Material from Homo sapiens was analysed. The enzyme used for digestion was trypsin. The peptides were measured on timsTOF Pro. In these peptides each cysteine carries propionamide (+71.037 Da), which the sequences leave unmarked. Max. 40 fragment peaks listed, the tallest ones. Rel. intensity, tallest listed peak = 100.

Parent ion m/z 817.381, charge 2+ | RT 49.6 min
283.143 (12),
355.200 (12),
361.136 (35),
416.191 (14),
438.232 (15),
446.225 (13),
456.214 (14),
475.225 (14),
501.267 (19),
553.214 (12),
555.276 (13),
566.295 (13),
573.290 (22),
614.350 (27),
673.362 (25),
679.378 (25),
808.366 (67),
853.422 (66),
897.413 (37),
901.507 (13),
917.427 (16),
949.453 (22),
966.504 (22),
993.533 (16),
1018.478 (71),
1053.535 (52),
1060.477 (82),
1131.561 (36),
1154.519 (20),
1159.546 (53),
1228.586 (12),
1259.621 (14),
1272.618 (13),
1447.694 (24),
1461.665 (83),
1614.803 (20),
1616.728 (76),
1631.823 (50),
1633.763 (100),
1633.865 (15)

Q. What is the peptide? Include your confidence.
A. QDYCSICLQQYK, probability 0.99

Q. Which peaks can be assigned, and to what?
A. 438.232 (y3); 566.295 (y4); 679.378 (y5); 808.366 (prec-18^2); 853.422 (y6); 966.504 (y7); 1053.535 (y8)